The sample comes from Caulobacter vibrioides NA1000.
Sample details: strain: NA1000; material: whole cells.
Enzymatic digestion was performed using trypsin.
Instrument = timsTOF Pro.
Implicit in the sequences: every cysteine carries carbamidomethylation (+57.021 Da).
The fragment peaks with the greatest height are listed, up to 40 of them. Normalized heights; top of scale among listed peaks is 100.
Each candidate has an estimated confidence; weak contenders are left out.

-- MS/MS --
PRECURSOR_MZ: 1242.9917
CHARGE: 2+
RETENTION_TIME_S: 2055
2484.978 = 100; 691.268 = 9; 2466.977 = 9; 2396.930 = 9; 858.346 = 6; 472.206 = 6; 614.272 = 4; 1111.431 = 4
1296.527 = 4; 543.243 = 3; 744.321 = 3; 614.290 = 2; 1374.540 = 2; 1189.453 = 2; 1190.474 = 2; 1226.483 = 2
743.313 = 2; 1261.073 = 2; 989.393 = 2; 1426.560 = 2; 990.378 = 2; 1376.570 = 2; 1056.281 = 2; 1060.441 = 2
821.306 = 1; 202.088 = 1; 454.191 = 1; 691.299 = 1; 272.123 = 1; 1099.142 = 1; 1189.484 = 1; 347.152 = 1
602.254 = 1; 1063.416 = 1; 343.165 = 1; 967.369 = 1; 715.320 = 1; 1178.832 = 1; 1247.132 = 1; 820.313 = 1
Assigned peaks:
- 691.27: y6
- 820.31: y7 +E
- 967.37: y8 +F
- 1111.43: y10 +GS
- 1296.53: y13 +GGA
- 272.12: b3 +AAE
- 343.17: b4 +A
- 472.21: b5 +E
- 543.24: b6 +A
- 614.27: b7 +A
- 743.31: b8 +Q(deam)
- 858.35: b9 +D
- 989.39: b10 +M
- 1060.44: b11 +A
- 1189.45: b12 +E
- 1374.54: b15 +GGA
- 1063.42: y21-17(2+)
- 2396.93: y24-17
- 454.19: b5-18
- 715.32: a8
- 2484.98: precursor
Suggested sequence: AAEAEAAQ(deam)DMAEGGAGSFEGDHYEA
Estimated confidence: near certain, 98%
Competing matches: none
Precursor error: +1.2 ppm
Matched intensity: 81%
Bond coverage: 14 of 24
Source protein: Large ribosomal subunit protein bL9 (rplI, B8GVN4)
Species: Caulobacter vibrioides
Observed mass: 2483.969 Da